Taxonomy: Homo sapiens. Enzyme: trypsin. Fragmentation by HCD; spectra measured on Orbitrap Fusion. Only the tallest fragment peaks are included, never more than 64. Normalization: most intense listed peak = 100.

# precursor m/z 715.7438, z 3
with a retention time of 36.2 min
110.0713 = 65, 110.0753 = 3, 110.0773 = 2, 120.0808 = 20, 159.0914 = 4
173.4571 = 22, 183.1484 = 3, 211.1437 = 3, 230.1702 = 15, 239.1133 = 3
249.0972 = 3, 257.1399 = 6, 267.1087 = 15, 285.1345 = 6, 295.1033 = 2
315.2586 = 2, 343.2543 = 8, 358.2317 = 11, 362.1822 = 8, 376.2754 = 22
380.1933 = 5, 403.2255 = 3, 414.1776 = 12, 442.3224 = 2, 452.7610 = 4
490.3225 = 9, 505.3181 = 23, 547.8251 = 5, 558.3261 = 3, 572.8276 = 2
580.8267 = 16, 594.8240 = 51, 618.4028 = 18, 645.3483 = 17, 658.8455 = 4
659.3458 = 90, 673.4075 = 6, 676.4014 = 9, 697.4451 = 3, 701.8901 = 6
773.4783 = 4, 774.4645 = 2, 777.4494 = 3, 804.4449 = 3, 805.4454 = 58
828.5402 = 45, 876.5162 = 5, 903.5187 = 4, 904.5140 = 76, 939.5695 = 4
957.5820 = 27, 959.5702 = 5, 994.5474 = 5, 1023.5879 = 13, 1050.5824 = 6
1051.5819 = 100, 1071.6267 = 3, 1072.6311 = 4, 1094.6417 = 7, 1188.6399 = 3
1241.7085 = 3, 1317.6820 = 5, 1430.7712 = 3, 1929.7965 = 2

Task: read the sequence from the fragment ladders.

The precursor's neutral mass is 2144.210 Da, given m/z 715.7438 and charge 3+.

The y ions, taken from the C-terminus, build up from water plus a proton (19.018):
y1 376.2754: +357.2576 = K(+229.16)
y2 505.3181: +129.0427 = E
y3 618.4028: +113.0847 = L/I
y5 828.5402: +210.1374 = a gap that fits L/I + P (order open)
y6 957.5820: +129.0418 = E
y7 1094.6417: +137.0597 = H
y8 1241.7085: +147.0668 = F
Last y -> MH+ (whole peptide): 903.51 = a gap of unknown composition

Starting from a proton (1.007), the b series reads from the N-terminus:
b1 343.2543: +342.2470 = L/I with the terminal +229.16
b2 490.3225: +147.0682 = F
b3 676.4014: +186.0789 = W
b4 805.4454: +129.0440 = E
b5 904.5140: +99.0686 = V
b6 1051.5819: +147.0679 = F
b7 1188.6399: +137.0580 = H
b8 1317.6820: +129.0421 = E
b9 1430.7712: +113.0892 = L/I

Joining the ladders at b 1430.7712 and y 618.4028: 97.05 = P

The match is [TMT6plex]-IFWEVFHELPLEK[TMT6plex] (calculated mass 2144.208 Da). The ladders do not distinguish L from I.

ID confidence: secure
Fragment matches: 1051.5819 [b6] | 659.3458 [b8^2+] | 904.5140 [b5] | 110.0713 [imm. H] | 805.4454 [b4] | 594.8240 [b7^2+] | 828.5402 [y5] | 957.5820 [y6] | 505.3181 [y2] | 376.2754 [y1] | 120.0808 [imm. F] | 618.4028 [y3] | 267.1087 [int. HE] | 230.1702 [cleaved tag] | 1023.5879 [a6] | 414.1776 [int. FHE] | 358.2317 [y4^2+] | 676.4014 [b3] | 490.3225 [b2] | 362.1822 [int. HEL-H2O] | 343.2543 [b1] | 1094.6417 [y7] | 257.1399 [int. FH-CO] | 285.1345 [int. FH] | 1317.6820 [b8] | 547.8251 [y7^2+] | 380.1933 [int. HEL] | 876.5162 [a5] | 939.5695 [y6-H2O] | 159.0914 [imm. W] | 249.0972 [int. HE-H2O] | 1241.7085 [y8] | 697.4451 [y4-H2O] | 239.1133 [int. HE-CO] | 777.4494 [a4] | 1188.6399 [b7] | 211.1437 [int. LP] | 183.1484 [int. LP-CO] | 1430.7712 [b9] | 315.2586 [a1]